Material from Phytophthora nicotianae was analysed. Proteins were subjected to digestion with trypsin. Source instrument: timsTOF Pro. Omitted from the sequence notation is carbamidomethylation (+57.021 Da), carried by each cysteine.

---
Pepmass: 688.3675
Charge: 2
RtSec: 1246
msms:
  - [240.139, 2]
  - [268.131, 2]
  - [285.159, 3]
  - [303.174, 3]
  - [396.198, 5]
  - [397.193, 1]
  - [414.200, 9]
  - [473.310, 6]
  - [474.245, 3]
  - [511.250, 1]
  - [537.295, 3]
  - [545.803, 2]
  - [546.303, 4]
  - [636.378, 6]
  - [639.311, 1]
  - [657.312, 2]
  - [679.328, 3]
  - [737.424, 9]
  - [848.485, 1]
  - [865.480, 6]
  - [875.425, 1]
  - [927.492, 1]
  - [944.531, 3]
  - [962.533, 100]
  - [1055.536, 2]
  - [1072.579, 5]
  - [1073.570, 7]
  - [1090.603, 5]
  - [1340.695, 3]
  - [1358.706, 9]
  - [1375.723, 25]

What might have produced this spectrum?
* EGVQPQTYGIGVK (prob. 99%)

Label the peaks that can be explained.
268.131: b3-H2O, 285.159: GVQ internal, 414.200: b4, 473.310: y5, 511.250: b5, 537.295: y10-NH3(2+), 545.803: y10(2+), 636.378: y6, 639.311: b6, 737.424: y7, 865.480: y8, 944.531: y9-H2O, 962.533: y9, 1072.579: y10-H2O, 1073.570: y10-NH3, 1090.603: y10, 1375.723: precursor